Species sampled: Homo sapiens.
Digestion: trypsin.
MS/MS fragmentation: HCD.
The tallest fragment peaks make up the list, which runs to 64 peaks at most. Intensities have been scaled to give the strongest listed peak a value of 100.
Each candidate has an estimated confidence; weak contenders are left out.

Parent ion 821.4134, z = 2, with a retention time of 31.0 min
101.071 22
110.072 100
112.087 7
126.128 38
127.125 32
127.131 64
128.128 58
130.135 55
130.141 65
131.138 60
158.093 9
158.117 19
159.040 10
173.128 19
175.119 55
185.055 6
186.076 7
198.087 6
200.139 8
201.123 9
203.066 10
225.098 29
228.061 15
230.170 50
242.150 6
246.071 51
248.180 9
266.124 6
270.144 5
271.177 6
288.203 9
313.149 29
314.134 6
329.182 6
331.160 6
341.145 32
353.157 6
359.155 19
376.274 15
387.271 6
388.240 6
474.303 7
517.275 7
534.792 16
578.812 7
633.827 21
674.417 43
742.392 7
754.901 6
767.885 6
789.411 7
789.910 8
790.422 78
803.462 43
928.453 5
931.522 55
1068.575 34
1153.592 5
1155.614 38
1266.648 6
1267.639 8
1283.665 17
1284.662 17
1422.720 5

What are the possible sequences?
(carb)-DSIQSHQESLSVLR
Estimated probability: 0.99

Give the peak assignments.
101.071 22 imm Q
110.072 100 imm H
112.087 7 imm R-NH3
126.128 38 unassigned
127.125 32 unassigned
127.131 64 unassigned
128.128 58 unassigned
130.135 55 unassigned
130.141 65 unassigned
131.138 60 unassigned
158.093 9 y1-NH3
158.117 19 unassigned
159.040 10 b1
173.128 19 internal SI-CO
175.119 55 y1
185.055 6 unassigned
186.076 7 unassigned
198.087 6 unassigned
200.139 8 unassigned
201.123 9 internal SI
203.066 10 unassigned
225.098 29 internal SH
228.061 15 b2-H2O
230.170 50 unassigned
242.150 6 internal IQ
246.071 51 b2
248.180 9 unassigned
266.124 6 internal HQ
270.144 5 unassigned
271.177 6 y2-NH3
288.203 9 y2
313.149 29 unassigned
314.134 6 unassigned
329.182 6 internal SIQ
331.160 6 a3
341.145 32 b3-H2O
353.157 6 internal QSH
359.155 19 b3
376.274 15 unassigned
387.271 6 y3
388.240 6 unassigned
474.303 7 y4
517.275 7 unassigned
534.792 16 y9++
578.812 7 unassigned
633.827 21 y11-NH3++
674.417 43 y6
742.392 7 y13++
754.901 6 unassigned
767.885 6 unassigned
789.411 7 unassigned
789.910 8 unassigned
790.422 78 unassigned
803.462 43 y7
928.453 5 unassigned
931.522 55 y8
1068.575 34 y9
1153.592 5 unassigned
1155.614 38 y10
1266.648 6 y11-NH3
1267.639 8 unassigned
1283.665 17 y11
1284.662 17 y11 M+1
1422.720 5 unassigned